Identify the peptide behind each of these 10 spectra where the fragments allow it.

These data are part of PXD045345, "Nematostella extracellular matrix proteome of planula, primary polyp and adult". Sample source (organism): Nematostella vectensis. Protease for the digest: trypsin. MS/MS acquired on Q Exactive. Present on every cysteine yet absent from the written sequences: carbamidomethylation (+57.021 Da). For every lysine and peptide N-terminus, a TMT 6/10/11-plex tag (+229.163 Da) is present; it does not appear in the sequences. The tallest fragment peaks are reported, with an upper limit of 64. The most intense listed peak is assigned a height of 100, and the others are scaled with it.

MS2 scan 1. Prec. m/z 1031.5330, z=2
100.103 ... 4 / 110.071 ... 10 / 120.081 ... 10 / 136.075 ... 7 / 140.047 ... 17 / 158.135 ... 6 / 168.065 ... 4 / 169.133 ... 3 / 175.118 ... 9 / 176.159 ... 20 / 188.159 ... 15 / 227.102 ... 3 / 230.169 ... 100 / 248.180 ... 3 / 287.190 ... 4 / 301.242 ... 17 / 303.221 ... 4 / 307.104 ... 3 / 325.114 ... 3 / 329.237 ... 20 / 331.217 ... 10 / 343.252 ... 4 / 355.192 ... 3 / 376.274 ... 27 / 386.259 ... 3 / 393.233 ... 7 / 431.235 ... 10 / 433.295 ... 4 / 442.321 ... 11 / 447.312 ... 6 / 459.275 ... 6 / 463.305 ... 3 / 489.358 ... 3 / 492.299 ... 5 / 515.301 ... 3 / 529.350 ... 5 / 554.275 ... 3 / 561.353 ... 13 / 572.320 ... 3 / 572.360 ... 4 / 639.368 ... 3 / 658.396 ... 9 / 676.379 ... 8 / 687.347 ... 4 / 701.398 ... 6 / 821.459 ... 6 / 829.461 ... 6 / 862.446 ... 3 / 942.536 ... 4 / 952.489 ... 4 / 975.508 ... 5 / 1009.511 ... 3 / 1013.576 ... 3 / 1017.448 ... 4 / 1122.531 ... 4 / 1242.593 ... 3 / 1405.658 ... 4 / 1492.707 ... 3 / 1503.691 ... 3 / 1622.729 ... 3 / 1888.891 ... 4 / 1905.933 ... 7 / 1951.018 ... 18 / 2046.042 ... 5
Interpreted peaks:
ion	m/z
imm. F	120.081
imm. Y	136.075
tag ion	230.169
a_1	301.242
b_1	329.237
y_1	376.274
b_2	442.321
y_2	447.312
b_3	529.350
y_3	561.353
b_4	658.396
y_4	676.379
b_5	821.459
y_6	862.446
b_6	952.489
y_7	1009.511
ID: VLSEYMTFADDNAK
Match probability: 99%
Alternatives: none
Order not fixed by the main ion series: A9-D10

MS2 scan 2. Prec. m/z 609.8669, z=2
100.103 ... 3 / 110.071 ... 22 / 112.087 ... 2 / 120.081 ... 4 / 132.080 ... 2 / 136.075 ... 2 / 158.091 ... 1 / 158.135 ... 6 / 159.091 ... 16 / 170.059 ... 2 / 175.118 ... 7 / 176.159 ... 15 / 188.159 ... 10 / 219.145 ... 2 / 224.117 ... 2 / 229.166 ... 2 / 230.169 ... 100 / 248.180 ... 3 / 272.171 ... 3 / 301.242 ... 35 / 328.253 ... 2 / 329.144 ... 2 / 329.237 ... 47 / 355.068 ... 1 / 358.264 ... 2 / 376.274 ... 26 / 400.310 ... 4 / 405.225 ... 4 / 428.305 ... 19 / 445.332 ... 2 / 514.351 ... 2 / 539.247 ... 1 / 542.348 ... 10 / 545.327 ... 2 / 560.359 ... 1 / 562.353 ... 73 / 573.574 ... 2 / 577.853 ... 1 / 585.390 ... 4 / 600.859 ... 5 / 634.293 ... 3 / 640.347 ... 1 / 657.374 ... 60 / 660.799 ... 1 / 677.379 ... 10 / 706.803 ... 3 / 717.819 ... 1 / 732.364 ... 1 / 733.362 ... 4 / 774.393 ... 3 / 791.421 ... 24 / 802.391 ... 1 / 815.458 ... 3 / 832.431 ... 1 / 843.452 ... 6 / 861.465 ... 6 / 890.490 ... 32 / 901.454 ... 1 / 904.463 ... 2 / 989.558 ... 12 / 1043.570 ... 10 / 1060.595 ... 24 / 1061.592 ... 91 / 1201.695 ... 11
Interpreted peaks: no assignments
ID: unknown

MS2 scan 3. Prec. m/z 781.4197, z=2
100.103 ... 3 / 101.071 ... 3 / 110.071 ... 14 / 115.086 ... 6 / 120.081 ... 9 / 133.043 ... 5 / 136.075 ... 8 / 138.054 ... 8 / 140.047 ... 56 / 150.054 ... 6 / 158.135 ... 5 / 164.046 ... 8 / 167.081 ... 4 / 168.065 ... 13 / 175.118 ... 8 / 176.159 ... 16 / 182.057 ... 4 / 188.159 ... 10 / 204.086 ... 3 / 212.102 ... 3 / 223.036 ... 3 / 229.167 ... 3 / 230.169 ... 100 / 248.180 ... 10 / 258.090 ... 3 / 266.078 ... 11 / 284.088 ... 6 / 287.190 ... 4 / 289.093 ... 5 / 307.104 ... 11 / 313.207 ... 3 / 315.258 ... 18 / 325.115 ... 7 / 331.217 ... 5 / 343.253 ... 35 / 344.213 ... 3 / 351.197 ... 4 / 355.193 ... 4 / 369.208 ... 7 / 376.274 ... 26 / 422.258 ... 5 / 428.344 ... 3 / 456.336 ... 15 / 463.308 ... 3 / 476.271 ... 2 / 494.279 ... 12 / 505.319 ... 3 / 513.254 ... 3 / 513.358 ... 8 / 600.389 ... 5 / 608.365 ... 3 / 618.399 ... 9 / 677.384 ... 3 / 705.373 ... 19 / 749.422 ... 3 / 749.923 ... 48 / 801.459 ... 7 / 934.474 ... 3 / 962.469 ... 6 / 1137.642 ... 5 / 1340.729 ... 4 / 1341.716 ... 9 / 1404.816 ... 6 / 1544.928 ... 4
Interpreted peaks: no assignments
ID: unassigned

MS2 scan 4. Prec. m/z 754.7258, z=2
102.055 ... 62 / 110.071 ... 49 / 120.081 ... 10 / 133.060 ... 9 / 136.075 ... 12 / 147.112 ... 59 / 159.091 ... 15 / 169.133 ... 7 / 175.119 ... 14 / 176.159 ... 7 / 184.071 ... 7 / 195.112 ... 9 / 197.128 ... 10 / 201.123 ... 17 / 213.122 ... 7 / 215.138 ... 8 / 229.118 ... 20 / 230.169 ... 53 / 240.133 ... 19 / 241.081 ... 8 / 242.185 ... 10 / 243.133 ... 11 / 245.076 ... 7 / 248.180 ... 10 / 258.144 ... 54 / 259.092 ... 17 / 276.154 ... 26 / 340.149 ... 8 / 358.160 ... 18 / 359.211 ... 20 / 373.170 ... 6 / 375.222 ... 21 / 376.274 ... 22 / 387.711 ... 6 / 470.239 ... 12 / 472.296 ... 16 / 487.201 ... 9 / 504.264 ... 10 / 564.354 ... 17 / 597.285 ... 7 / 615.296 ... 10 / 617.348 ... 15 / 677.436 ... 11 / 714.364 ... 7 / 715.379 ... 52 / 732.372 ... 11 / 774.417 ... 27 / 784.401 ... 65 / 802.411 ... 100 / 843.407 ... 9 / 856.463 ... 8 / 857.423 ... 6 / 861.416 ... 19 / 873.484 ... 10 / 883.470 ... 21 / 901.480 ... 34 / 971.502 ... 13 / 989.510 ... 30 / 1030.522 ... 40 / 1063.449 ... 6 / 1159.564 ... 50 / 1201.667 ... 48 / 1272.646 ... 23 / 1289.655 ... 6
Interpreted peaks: no assignments
ID: unassigned

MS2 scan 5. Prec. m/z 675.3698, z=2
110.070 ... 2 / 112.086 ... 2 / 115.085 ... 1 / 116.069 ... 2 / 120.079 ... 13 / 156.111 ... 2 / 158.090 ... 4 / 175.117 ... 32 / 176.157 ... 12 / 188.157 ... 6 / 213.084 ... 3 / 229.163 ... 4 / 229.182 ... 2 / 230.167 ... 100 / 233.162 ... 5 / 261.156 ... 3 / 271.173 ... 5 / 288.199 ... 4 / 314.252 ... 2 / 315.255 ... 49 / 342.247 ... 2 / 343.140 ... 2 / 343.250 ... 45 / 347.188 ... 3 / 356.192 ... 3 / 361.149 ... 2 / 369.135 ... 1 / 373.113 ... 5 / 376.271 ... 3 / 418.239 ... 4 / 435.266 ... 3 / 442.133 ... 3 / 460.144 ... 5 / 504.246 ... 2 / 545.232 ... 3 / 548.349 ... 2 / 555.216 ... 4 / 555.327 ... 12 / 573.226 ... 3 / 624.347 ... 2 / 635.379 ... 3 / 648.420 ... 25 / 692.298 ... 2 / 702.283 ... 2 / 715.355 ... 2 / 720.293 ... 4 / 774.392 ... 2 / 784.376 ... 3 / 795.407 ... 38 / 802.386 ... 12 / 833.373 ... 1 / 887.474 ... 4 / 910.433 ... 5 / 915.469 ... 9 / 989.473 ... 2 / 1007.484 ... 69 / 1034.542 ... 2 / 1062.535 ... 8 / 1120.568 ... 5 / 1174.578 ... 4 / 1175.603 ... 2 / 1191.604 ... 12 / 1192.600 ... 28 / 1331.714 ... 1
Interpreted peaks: no assignments
ID: unknown

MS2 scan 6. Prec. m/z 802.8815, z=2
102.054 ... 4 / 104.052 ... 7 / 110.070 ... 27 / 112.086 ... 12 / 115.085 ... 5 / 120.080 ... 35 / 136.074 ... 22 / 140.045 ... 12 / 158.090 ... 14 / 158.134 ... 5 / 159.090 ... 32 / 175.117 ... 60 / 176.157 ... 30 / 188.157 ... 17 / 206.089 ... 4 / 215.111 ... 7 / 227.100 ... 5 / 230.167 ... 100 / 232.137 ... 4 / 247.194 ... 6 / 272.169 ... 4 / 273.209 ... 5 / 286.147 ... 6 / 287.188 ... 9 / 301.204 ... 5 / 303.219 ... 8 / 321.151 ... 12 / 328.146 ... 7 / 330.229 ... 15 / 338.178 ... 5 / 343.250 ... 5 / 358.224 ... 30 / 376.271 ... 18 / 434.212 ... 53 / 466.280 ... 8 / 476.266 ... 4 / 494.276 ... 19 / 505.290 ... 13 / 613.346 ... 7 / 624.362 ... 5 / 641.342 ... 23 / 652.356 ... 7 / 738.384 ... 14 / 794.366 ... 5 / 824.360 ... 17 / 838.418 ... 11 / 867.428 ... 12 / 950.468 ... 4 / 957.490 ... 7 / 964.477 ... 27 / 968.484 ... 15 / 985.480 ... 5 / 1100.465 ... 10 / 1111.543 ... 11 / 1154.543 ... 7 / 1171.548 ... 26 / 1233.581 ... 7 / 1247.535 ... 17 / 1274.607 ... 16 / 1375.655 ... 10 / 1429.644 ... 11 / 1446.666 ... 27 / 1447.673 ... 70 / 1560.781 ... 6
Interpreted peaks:
ion	m/z
imm. E	102.054
imm. M	104.052
imm. R-NH3	112.086
imm. F	120.080
y_1-NH3	158.090
y_1	175.117
y_2-NH3	215.111
tag ion	230.167
y_2	232.137
y_3-NH3	286.147
a_1	330.229
b_1	358.224
y_4	434.212
b_2	505.290
a_3	624.362
b_3	652.356
p-NH3^2	794.366
y_8	824.360
b_5	838.418
a_6	957.490
b_6	985.480
y_10	1100.465
b_8	1171.548
y_11	1247.535
ID: QFFEGFADMAGR
Match probability: 90%
Alternatives: none
Order not fixed by the main ion series: A7-D8, M9-A10

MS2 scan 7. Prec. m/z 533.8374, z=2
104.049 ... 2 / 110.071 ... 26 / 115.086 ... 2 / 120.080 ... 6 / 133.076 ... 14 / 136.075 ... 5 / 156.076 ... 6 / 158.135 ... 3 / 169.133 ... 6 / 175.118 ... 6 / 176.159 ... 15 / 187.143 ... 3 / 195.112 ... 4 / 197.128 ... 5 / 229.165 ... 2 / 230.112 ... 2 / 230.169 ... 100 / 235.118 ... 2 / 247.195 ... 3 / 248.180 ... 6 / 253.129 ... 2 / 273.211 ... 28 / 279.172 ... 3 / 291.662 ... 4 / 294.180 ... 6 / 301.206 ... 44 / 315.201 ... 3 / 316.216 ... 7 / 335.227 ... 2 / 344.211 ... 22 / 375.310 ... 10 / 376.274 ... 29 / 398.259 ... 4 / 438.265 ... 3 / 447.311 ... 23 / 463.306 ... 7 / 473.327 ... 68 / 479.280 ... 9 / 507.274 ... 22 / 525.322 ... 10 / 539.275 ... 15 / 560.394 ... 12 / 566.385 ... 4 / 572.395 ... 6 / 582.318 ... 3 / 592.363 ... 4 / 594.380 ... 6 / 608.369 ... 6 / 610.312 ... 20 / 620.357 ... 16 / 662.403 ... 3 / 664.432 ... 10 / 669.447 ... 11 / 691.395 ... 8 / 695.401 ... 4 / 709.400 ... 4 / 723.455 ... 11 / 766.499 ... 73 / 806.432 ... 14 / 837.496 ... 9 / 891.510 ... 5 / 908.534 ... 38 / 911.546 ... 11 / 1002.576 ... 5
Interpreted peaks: no assignments
ID: unknown

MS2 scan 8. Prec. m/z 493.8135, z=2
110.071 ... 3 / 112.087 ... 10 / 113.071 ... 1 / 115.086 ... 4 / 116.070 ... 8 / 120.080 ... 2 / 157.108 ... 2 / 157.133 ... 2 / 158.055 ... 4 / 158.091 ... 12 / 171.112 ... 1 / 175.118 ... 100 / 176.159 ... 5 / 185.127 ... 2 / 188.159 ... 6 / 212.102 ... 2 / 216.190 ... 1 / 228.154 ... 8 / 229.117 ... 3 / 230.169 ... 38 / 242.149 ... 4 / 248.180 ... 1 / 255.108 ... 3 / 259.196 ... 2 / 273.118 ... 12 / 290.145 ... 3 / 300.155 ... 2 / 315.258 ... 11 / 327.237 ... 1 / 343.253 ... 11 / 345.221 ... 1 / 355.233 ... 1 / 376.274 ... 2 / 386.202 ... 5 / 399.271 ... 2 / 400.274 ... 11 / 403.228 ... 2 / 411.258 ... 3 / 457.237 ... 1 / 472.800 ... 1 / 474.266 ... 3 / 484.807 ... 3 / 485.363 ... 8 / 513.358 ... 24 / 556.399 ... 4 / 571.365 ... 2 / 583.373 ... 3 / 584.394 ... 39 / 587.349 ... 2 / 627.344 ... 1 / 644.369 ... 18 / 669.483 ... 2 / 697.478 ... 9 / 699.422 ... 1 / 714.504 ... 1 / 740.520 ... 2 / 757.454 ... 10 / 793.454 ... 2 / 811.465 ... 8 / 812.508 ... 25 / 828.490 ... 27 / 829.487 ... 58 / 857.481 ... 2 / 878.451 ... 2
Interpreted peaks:
ion	m/z
imm. R-NH3	112.087
y_1-H2O	157.108
internal LA-CO	157.133
y_1-NH3	158.091
internal GL	171.112
y_1	175.118
internal LA	185.127
internal LD	229.117
tag ion	230.169
internal GLA	242.149
y_2-NH3	273.118
y_2	290.145
internal ALD	300.155
a_1	315.258
b_1	343.253
internal GLAL	355.233
y_3-NH3	386.202
b_2	400.274
y_3	403.228
y_4-NH3	457.237
y_4	474.266
p-H2O^2	484.807
a_3	485.363
b_3	513.358
a_4	556.399
b_4	584.394
y_5	587.349
y_6-NH3	627.344
y_6	644.369
a_5	669.483
b_5	697.478
b_6	812.508
ID: LGLALDR
Match probability: 90%
Alternatives: none
Order not fixed by the main ion series: none

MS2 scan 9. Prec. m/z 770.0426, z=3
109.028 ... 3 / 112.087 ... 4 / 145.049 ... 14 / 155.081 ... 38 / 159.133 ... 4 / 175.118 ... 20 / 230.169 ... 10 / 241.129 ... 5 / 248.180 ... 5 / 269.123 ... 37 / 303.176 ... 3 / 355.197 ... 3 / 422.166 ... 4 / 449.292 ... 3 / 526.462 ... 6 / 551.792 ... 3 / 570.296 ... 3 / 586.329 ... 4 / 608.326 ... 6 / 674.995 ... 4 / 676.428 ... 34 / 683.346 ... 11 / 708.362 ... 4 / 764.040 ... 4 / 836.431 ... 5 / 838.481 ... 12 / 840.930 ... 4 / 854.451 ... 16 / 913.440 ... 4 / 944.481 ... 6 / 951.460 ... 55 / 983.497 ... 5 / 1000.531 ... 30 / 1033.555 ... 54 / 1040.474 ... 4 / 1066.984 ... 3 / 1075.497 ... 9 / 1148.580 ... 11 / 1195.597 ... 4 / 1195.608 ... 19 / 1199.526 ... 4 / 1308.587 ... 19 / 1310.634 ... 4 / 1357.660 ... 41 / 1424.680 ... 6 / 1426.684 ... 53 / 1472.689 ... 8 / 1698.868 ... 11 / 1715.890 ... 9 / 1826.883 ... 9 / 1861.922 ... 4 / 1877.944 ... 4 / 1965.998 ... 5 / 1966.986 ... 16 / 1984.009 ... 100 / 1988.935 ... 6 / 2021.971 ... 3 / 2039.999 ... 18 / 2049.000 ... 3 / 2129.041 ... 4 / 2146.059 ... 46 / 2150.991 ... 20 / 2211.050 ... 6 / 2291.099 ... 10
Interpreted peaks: no assignments
ID: no peptide assigned

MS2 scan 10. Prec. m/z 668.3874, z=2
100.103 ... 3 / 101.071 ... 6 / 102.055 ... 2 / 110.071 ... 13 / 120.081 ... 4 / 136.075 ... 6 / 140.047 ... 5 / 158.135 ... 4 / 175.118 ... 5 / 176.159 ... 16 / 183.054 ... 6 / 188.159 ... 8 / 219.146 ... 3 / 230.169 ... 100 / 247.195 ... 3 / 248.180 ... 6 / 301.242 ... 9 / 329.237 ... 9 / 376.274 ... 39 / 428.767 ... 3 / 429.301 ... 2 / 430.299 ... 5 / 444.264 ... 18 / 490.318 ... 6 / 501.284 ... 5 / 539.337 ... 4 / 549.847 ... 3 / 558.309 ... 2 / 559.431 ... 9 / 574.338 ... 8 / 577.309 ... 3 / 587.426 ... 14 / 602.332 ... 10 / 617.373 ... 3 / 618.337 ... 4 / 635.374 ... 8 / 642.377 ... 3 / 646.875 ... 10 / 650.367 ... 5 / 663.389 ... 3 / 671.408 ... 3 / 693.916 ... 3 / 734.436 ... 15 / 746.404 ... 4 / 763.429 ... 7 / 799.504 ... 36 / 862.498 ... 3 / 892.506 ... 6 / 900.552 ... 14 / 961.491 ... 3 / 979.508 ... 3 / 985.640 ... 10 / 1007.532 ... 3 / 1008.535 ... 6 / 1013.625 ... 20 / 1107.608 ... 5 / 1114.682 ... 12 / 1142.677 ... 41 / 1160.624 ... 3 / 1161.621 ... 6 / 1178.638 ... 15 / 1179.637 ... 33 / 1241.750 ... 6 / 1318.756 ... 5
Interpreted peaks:
ion	m/z
imm. F	120.081
tag ion	230.169
a_1	301.242
b_1	329.237
y_1	376.274
b_2	444.264
y_2	490.318
b_3	501.284
a_4	574.338
b_4	602.332
y_4	734.436
y_6	892.506
y_7	1007.532
ID: VDGTPFNK
Match probability: 70%
Alternatives: none